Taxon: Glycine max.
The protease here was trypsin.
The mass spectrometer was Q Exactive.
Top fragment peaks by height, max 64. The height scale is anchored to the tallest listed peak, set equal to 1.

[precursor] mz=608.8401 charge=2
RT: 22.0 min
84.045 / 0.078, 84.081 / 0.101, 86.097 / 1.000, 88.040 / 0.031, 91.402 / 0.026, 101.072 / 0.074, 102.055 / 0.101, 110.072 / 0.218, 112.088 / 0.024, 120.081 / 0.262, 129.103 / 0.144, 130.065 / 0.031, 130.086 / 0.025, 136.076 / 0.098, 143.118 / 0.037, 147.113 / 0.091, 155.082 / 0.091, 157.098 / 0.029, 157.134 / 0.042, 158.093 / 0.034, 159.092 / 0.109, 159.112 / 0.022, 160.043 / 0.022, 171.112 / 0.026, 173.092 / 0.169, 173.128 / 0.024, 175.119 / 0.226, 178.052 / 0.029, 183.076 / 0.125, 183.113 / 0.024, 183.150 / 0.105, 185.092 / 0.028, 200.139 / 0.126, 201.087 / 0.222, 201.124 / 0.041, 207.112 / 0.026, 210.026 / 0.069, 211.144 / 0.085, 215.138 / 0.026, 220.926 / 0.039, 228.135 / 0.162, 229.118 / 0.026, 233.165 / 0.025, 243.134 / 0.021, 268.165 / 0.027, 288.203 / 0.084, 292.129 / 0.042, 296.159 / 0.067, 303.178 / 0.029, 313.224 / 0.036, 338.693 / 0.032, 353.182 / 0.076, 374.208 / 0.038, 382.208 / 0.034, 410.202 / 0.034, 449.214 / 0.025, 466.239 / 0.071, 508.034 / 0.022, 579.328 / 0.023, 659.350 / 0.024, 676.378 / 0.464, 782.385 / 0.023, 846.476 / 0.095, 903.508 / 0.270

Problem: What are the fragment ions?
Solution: 175.119: y1 | 303.178: y2 | 466.239: y3 | 579.328: y4 | 676.378: y5 | 338.693: y5²⁺ | 846.476: y7 | 903.508: y8 | 201.087: b2 | 158.093: y1-NH3 | 449.214: y3-NH3 | 659.350: y5-NH3 | 183.076: b2-H2O | 296.159: b3-H2O | 353.182: b4-H2O | 410.202: b5-H2O | 102.055: a1 | 173.092: a2 | 143.118: int(LG-CO) | 171.112: int(LG) | 183.150: int(LP-CO) | 211.144: int(LP) | 228.135: int(LGG) | 268.165: int(GLP) | 292.129: int(YQ) | 374.208: int(PLY) | 84.045: E-H2O immonium | 86.097: L/I immonium | 101.072: Q immonium | 112.088: R-NH3 immonium | 136.076: Y immonium

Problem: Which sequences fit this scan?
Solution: EALGGLPLYQR
ID confidence: confident, 99%

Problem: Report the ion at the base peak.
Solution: m/z 86.097 = L/I immonium; the immonium ion of leucine or isoleucine.

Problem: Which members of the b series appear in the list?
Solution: b2.